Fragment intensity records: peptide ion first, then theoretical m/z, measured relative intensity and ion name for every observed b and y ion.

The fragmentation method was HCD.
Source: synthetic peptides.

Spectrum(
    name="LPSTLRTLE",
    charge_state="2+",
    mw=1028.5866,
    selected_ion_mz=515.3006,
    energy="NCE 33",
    peaks={148.060: (6, "y1"), 211.144: (8, "b2"), 261.145: (1, "y2"), 385.232: (9, "b7++"), 458.759: (70, "y8++"), 518.293: (6, "y4"), 631.377: (12, "y5"), 732.425: (32, "y6"), 769.457: (6, "b7"), 819.457: (100, "y7"), 916.510: (41, "y8")}
)

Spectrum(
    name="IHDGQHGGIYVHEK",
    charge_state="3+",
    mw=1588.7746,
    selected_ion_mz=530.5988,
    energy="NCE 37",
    peaks={147.113: (28, "y1"), 251.150: (100, "b2"), 276.155: (46, "y2"), 338.177: (3, "y5++"), 344.662: (15, "b6++"), 366.177: (26, "b3"), 373.172: (13, "b7++"), 394.719: (2, "y6++"), 401.683: (57, "b8++"), 413.214: (100, "y3"), 423.199: (5, "b4"), 451.740: (3, "y8++"), 458.225: (24, "b9++"), 512.283: (27, "y4"), 520.270: (41, "y9++"), 539.757: (26, "b10++"), 551.257: (25, "b5"), 584.299: (1, "y10++"), 589.291: (7, "b11++"), 612.810: (16, "y11++"), 670.323: (34, "y12++"), 675.346: (37, "y5"), 688.316: (3, "b6"), 738.853: (16, "y13++"), 745.338: (2, "b7"), 788.430: (6, "y6"), 802.359: (13, "b8"), 845.452: (19, "y7"), 902.473: (55, "y8"), 915.443: (8, "b9"), 1039.532: (11, "y9"), 1078.506: (11, "b10"), 1177.575: (6, "b11"), 1224.612: (2, "y11"), 1339.639: (1, "y12")}
)

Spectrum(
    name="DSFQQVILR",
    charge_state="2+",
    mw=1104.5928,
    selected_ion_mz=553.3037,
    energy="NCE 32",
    peaks={175.119: (34, "y1"), 203.066: (17, "b2"), 288.203: (37, "y2"), 350.135: (6, "b3"), 378.740: (4, "y6++"), 401.287: (53, "y3"), 452.274: (6, "y7++"), 478.193: (6, "b4"), 500.355: (57, "y4"), 606.252: (5, "b5"), 628.414: (100, "y5"), 705.320: (2, "b6"), 756.473: (66, "y6"), 903.541: (17, "y7")}
)

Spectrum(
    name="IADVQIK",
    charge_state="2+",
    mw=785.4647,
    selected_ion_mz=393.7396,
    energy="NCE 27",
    peaks={147.113: (3, "y1"), 185.128: (19, "b2"), 260.197: (10, "y2"), 300.155: (3, "b3"), 388.255: (6, "y3"), 487.324: (19, "y4"), 527.282: (6, "b5"), 602.351: (66, "y5"), 673.388: (100, "y6")}
)

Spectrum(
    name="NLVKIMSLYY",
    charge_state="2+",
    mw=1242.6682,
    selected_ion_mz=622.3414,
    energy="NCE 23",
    peaks={182.081: (51, "y1"), 228.134: (25, "b2"), 327.203: (12, "b3"), 345.145: (80, "y2"), 450.273: (9, "b8++"), 458.229: (1, "y3"), 531.804: (13, "b9++"), 545.261: (8, "y4"), 565.320: (2, "y9++"), 568.382: (6, "b5"), 676.301: (2, "y5"), 699.422: (18, "b6"), 786.454: (11, "b7"), 789.385: (2, "y6"), 899.538: (100, "b8"), 917.480: (25, "y7"), 1016.549: (47, "y8"), 1062.602: (41, "b9")}
)

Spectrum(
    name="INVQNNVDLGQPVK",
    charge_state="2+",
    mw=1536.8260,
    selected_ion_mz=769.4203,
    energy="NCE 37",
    peaks={147.113: (19, "y1"), 228.134: (100, "b2"), 246.181: (7, "y2"), 327.203: (14, "b3"), 343.234: (78, "y3"), 455.261: (2, "b4"), 471.293: (3, "y4"), 528.314: (21, "y5"), 569.304: (1, "b5"), 641.398: (24, "y6"), 756.425: (22, "y7"), 855.493: (8, "y8"), 969.536: (8, "y9"), 1067.548: (2, "b10"), 1083.579: (13, "y10"), 1195.607: (4, "b11"), 1211.638: (4, "y11"), 1310.706: (3, "y12")}
)

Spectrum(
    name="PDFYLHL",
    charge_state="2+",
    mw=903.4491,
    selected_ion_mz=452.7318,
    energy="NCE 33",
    peaks={132.102: (4, "y1"), 213.087: (36, "b2"), 269.161: (100, "y2"), 360.155: (27, "b3"), 382.245: (19, "y3"), 387.184: (4, "b6++"), 523.219: (18, "b4"), 545.308: (9, "y4"), 636.303: (6, "b5"), 692.377: (13, "y5"), 773.362: (2, "b6"), 807.404: (26, "y6")}
)

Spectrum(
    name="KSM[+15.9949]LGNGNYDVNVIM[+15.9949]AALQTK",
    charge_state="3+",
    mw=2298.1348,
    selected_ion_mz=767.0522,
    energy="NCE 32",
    peaks={147.113: (15, "y1"), 216.134: (3, "b2"), 248.160: (34, "y2"), 363.170: (15, "b3"), 376.219: (30, "y3"), 389.710: (8, "y7++"), 409.695: (5, "b8++"), 446.252: (24, "y8++"), 476.254: (18, "b4"), 489.303: (38, "y4"), 491.227: (9, "b9++"), 533.275: (7, "b5"), 548.740: (31, "b10++"), 560.340: (33, "y5"), 598.274: (9, "b11++"), 631.377: (58, "y6"), 647.318: (16, "b6"), 655.296: (18, "b12++"), 704.340: (6, "b7"), 704.830: (40, "b13++"), 761.372: (9, "b14++"), 778.413: (90, "y7"), 818.383: (34, "b8"), 891.497: (100, "y8"), 981.446: (14, "b9"), 990.565: (16, "y9"), 1096.473: (79, "b10"), 1104.608: (30, "y10"), 1195.541: (18, "b11"), 1203.677: (6, "y11"), 1309.584: (22, "b12"), 1318.703: (3, "y12"), 1408.653: (8, "b13"), 1521.737: (2, "b14")}
)

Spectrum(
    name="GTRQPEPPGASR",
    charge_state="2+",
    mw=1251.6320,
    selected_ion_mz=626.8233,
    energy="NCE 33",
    peaks={175.119: (20, "y1"), 315.178: (31, "b3"), 443.236: (17, "b4"), 460.733: (4, "b9++"), 539.767: (4, "b11++"), 584.315: (100, "y6"), 669.331: (81, "b6"), 713.358: (4, "y7"), 810.410: (57, "y8"), 920.458: (6, "b9"), 938.469: (19, "y9"), 991.496: (7, "b10"), 1078.528: (9, "b11")}
)